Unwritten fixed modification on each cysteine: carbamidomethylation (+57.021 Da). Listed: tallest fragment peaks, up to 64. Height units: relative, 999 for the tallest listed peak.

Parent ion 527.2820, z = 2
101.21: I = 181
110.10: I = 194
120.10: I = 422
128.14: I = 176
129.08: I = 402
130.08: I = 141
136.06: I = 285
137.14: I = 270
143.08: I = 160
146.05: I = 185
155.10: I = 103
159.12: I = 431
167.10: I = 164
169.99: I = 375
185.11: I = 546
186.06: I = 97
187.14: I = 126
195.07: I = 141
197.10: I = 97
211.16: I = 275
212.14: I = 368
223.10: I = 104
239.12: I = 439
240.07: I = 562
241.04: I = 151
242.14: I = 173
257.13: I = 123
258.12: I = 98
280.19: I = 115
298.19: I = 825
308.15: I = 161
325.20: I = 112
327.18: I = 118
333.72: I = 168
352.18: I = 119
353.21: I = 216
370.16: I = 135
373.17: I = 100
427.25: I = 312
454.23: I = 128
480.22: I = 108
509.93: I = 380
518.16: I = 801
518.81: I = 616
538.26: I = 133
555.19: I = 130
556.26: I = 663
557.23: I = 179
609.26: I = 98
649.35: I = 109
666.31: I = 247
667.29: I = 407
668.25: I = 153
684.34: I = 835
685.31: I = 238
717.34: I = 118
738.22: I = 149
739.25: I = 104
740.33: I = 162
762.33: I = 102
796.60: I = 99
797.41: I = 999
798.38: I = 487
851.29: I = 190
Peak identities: y6 (797.41); y5 (684.34); y2 (298.19); precursor-H2O++ (518.16); y4 (556.26); b2-NH3 (240.07); y1 (185.11); y6 M+1 (798.38); b2-H2O (239.12); y3 (427.25); y5-H2O (666.31); y5 M+1 (685.31); b3-NH3 (353.21); y4 M+1 (557.23); y1-H2O (167.10); b3 (370.16); y4-H2O (538.26); b2 (257.13); b3-H2O (352.18); y2-H2O (280.19); b4-H2O (480.22); b5-H2O (609.26)
Candidate sequences:
  QQLQEELR[Label:13C(6)15N(4)] (confidence 99%)
Mods: a heavy SILAC label on R8; Molecular formula: C37[13C]6H74N10[15N]4O16; Intensity explained: 50%; Bond coverage: 6 of 7; Observed mass: 1052.549 Da; Stretches of unproven order: none

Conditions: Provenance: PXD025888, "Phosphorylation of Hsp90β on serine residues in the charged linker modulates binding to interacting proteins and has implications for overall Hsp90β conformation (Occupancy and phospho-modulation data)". The analysed material came from Homo sapiens. Data acquired on Orbitrap Fusion. Fragment m/z values are accurate only to about 0.5.